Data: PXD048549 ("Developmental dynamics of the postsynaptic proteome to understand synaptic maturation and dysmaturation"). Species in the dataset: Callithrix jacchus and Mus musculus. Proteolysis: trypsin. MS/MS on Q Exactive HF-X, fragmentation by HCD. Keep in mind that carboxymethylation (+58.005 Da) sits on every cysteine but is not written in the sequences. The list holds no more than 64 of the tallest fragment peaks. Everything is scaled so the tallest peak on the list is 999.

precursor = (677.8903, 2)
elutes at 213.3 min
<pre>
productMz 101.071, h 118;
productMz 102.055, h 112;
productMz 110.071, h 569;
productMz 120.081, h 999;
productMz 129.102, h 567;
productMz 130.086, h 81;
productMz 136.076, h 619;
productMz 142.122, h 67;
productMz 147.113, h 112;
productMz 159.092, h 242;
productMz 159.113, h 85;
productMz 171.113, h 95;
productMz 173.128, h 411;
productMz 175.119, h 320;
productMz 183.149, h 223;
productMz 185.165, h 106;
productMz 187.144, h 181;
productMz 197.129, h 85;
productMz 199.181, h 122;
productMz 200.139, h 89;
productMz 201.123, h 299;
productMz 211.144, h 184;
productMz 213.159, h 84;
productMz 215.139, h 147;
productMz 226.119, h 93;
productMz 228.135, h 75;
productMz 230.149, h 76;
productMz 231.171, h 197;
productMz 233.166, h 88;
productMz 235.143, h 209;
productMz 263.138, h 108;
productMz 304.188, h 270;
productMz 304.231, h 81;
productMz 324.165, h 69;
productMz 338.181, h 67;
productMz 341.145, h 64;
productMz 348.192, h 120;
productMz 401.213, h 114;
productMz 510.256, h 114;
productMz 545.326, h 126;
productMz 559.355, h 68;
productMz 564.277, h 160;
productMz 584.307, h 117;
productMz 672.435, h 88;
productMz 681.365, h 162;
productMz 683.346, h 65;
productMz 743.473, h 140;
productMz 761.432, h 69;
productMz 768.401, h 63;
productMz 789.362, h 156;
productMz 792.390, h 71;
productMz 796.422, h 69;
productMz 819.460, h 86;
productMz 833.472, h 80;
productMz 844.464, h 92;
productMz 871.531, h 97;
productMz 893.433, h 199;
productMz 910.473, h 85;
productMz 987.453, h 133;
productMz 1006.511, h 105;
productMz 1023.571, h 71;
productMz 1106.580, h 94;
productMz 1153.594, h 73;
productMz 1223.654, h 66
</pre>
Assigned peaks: {"y2": 231.171, "y5": 559.355, "y6": 672.435, "b2": 263.138, "b6": 683.346, "b7": 796.422, "b8": 910.473, "b9": 1023.571, "y2-H2O": 213.159, "b10-H2O": 1106.580, "a2": 235.143, "imm H": 110.071, "imm Y": 136.076}
Peptide call: VYSPHVLNLTLV - more likely than not
Measured neutral mass: 1353.766 Da